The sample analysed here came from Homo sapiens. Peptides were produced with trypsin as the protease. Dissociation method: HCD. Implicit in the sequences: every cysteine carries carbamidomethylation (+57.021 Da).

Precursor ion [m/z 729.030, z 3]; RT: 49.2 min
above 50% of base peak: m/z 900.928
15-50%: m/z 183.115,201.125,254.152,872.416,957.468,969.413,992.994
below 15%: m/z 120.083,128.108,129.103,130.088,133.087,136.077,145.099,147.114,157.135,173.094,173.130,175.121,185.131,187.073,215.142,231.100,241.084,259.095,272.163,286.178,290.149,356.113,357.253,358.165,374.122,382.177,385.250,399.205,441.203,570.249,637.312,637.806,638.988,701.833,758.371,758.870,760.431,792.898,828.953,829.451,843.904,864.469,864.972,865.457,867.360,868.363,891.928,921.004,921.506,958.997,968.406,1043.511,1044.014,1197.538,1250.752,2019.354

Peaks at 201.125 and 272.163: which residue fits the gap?
The interval measures 71.038 and matches alanine (A), residue mass 71.037.

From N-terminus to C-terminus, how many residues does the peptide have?
Peptide length = 20 residues.

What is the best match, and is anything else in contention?
VTALGGGNLEATFTFMREDR
Match probability: 99%
Next best: nothing close

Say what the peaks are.
* 175.121 = y1+
* 290.149 = y2+
* 637.312 = y10++
* 701.833 = y11++
* 758.371 = y12++
* 843.904 = y14++
* 872.416 = y15++
* 900.928 = y16++
* 957.468 = y17++
* 992.994 = y18++
* 1043.511 = y19++
* 201.125 = b2+
* 272.163 = b3+
* 385.250 = b4+
* 891.928 = y16-H2O++
* 183.115 = b2-H2O+
* 254.152 = b3-H2O+
* 173.130 = a2+
* 357.253 = a4+
* 145.099 = internal TA-CO
* 157.135 = internal AL-CO
* 173.094 = internal TA
* 185.131 = internal AL
* 286.178 = internal TAL
* 120.083 = Imm-F
* 758.870 = y12++ isotope
* 1044.014 = y19++ isotope

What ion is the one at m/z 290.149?
Identity of m/z 290.149: y2+ - the last 2 residues (DR), charge 1+.

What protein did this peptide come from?
Odorant-binding protein 2a (OBP2A, Q9NY56), residues 54 to 73.

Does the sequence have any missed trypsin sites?
It contains 1, located after R17.